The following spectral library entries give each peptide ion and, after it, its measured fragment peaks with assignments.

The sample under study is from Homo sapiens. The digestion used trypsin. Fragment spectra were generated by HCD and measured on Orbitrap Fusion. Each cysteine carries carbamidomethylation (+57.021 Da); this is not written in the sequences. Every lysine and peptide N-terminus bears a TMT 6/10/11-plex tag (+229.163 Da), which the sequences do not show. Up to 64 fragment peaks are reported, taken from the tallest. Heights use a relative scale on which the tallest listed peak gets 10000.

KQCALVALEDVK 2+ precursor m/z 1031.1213
114.568=2247
114.573=1082
114.624=2281
114.629=1103
138.055=1336
173.454=3582
173.463=3231
175.119=1312
204.087=1101
230.170=9474 whole tag
248.180=2230
272.172=1689
376.275=5641 y1
475.344=10000 y2
530.323=699
579.858=1080 b6²⁺
587.429=3680 b1
590.371=2748 y3
615.378=1114 b7²⁺
705.927=871
706.425=899
715.490=1791 b2
719.413=2017 y4
784.508=633
793.953=2664 b10²⁺
832.496=1548 y5
847.526=715 a3
856.994=878
862.412=864
875.521=970 b3
903.534=3582 y6
918.561=998 a4
946.555=2245 b4
952.556=1673
954.061=1653
963.507=795
1002.606=2514 y7
1008.034=1227
1008.532=2056
1022.129=1488
1022.618=2651 parent-NH3²⁺
1046.967=623
1059.638=3781 b5
1074.492=603
1097.551=1274
1098.045=1899
1115.690=1041 y8
1130.717=762 a6
1158.705=4992 b6
1186.726=1046 y9
1229.743=2577 b7
1342.839=2062 b8
1346.760=1241 y10
1471.877=2282 b9
1474.815=2299 y11
1585.905=924
1586.896=9458 b10
1685.962=1625 b11
1703.990=791
1832.078=1602
1887.087=745
1903.115=4778
1904.109=8001
1907.121=6041
Conf.: 99%

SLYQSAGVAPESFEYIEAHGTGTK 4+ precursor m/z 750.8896
110.071=1090 immonium H
120.081=610 immonium F
136.076=1238 immonium Y
149.531=713
149.538=1235
149.544=1675
149.551=2608
149.557=1040
149.564=776
173.456=1934
199.108=954 PE-CO internal
227.102=1418 PE internal
230.170=1730 whole tag
248.180=886
314.134=807 PES internal
343.254=695
376.275=2094 y1
395.718=2309
404.724=934
430.287=1803 b2
431.237=2049
468.753=2188
534.343=1259 y3
571.821=672 y9²⁺
590.250=900 PESFE internal
593.351=2540 b3
626.314=618
632.317=1104 y15³⁺
632.653=1437 y15³⁺ M+1
635.394=893 y4
653.353=789 y10²⁺
684.879=1370
692.415=4924 y5
717.873=886 y11²⁺
721.408=3009 b4
723.365=1178
753.308=889 PESFEY internal
790.428=1717 b5-H2O
791.417=1086
808.440=2136 b5
829.472=3326 y6
834.455=642
834.926=2594 y13²⁺
862.478=704
879.478=1856 b6
899.448=1443 y14²⁺
900.520=1963
901.511=732
933.521=701
936.499=10000 b7
938.972=712 y15-H2O²⁺
947.973=6302 y15²⁺
983.491=1553 y16²⁺
1029.552=3023 y8
1035.568=1968 b8
1072.609=662
1106.606=1782 b9
1142.635=1463 y9
1159.642=645
1305.696=861 y10
1344.751=656
1345.760=795
1347.770=761
1434.734=799 y11
Conf.: 99%

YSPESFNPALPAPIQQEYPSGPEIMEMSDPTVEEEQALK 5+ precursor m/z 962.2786
120.081=2069 immonium F
141.102=664 PA-CO internal
169.097=1644 PA internal
173.454=2551
173.463=2144
181.097=914
183.149=964 LP-CO internal
211.144=695 LP internal
227.102=760 PE internal
230.170=1241 whole tag
262.118=886 FN internal
339.203=1461 PIQ internal
376.275=6431 y1
379.233=711 PALP internal
460.297=964
461.729=1116
467.260=759 PIQQ internal
468.210=1416 PSGPE internal
480.265=906 b2
489.360=5571 y2
516.255=845
527.757=1434
554.331=2235
560.397=3770 y3
576.282=1182
581.292=1261 PSGPEI internal
589.869=842
596.306=1320 PIQQE internal
603.286=1233
603.865=1230
635.352=696 PAPIQQ internal
688.455=2800 y4
706.363=2477 b4
759.371=1231 PIQQEY internal
764.393=2438
775.381=1868 b5-H2O
793.393=3916 b5
805.408=1014
817.498=2126 y5
841.376=1078
912.470=1024 a6
927.456=2876
940.462=2803 b6
946.537=2152 y6
1026.511=913 a7
1031.502=3486 y16-NH3²⁺
1054.504=10000 b7
1075.581=3408 y7
1107.652=868
1174.476=1744
1174.649=1013 y8
1206.719=1685
1222.595=2544 b9
1241.639=1719
1335.678=4438 b10
1372.753=3655 y10
1395.659=692
1402.841=804
1485.760=1236 b12-H2O
1487.777=756 y11
1488.769=761 y11 M+1
1503.769=721 b12
1504.768=1016 b12 M+1
1574.812=1042 y12
Conf.: 99%

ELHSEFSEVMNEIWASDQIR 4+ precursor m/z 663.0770
102.055=596 immonium E
104.053=615 immonium M
120.081=365 immonium F
132.081=234
159.092=3452 immonium W
170.060=412
173.460=1729
175.119=767 y1
185.056=254
216.098=362 NE-CO internal
226.082=490 NE-H2O internal
230.129=274 WA-CO internal
244.093=1102 NE internal
246.090=477 MN internal
247.111=384
258.124=262 WA internal
305.182=323 b3²⁺
345.158=225 VMN internal
348.698=225 b4²⁺
358.108=244
375.133=719 MNE internal
376.276=371
413.218=1182 b5²⁺
416.262=1473 y3
429.709=229 y7-NH3²⁺
432.773=220
472.297=231 b2
472.756=304
486.753=1384 b6²⁺
521.263=1203 b7-H2O²⁺
530.270=1078 b7²⁺
531.290=709 y4
554.929=420
571.789=323
580.794=1068
585.785=3875 b8-H2O²⁺
594.289=381
594.790=7920 b8²⁺
609.356=908 b3
618.320=3652 y5
621.322=228
630.328=1329
635.319=553 b9-H2O²⁺
644.325=6162 b9²⁺
689.358=5679 y6
709.846=1210 b10²⁺
744.858=293
763.954=329
764.455=588
766.866=1392 b11²⁺
822.880=310 b12-NH3²⁺
825.431=914 b5
831.387=2842 b12²⁺
857.426=324 y7-H2O
858.416=354 y7-NH3
875.437=10000 y7
972.497=833 b6
988.522=1076 y8
1007.500=275
1059.531=341 b7
1188.572=1052 b8
1287.642=806 b9
1418.682=363 b10
1926.231=248
Conf.: 99%

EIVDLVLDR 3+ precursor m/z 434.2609
112.087=119 immonium R-NH3
116.071=192
149.549=166
158.056=190
158.092=405 y1-NH3
175.119=3359 y1
183.113=133
185.165=657 IV-CO internal
201.123=833 DL-CO internal
213.160=264 IV internal
215.102=245 VD internal
222.654=192
229.118=557 DL internal
230.170=353 whole tag
255.109=122
256.149=334
273.119=966 y2-NH3
282.181=115
290.146=1052 y2
324.203=147
328.186=238 IVD internal
331.218=417 a1
358.208=107
359.212=3010 b1
386.203=556 y3-NH3
403.229=5894 y3
444.302=981 a2
471.290=221
472.296=5498 b2
485.271=123 y4-NH3
502.298=3943 y4
543.370=246 a3
571.365=1515 b3
588.392=138
614.407=269
615.382=1285 y5
685.390=461
686.392=10000 b4
730.410=1575 y6
771.483=269 a5
781.465=109 b5-H2O
799.477=1506 b5
Conf.: 99%

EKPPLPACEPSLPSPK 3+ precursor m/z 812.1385
157.097=312 PS-CO internal
167.081=406 PS-H2O internal
173.462=482
185.092=801 PS internal
230.170=1241 whole tag
248.180=329
280.165=508 PSL-H2O internal
290.081=280 CE internal
298.176=365 PSL internal
329.128=318 PAC internal
329.210=537 y4²⁺
358.738=405 b2²⁺
359.213=668 b1
376.275=502 y1
407.265=488 b3²⁺
441.794=334
458.170=656 PACE internal
473.328=4863 y2
477.795=453 y7²⁺
498.336=1611
511.832=321
512.334=3879 b5²⁺
538.865=293
560.360=1014 y3
582.381=334
596.378=1285 b7²⁺
630.890=309
639.406=288 y4-H2O
656.412=427
657.414=10000 y4
662.397=1171
676.394=1646 b8²⁺
688.476=323 a2
695.411=759
716.471=2057 b2
726.919=979
740.415=302
740.916=4690 b9²⁺
758.902=2002
765.360=267
770.497=737 y5
789.442=745 b10²⁺
806.468=416 parent-NH3³⁺
818.959=281
823.953=1416 b11-H2O²⁺
832.959=1837 b11²⁺
857.531=630 y6
859.972=327 y14²⁺
875.503=481
880.496=834 b12-H2O²⁺
889.500=576 b12²⁺
890.002=773 b12²⁺ M+1
954.582=3958 y7
995.667=886 a5
1023.660=2776 b5
1083.623=308 y8
1139.141=437
1139.641=689
1191.754=380 b7
1243.655=388 y9
1351.781=305 b8
1411.748=680 y11
1452.831=303 a9
1480.823=1069 b9
Conf.: 99%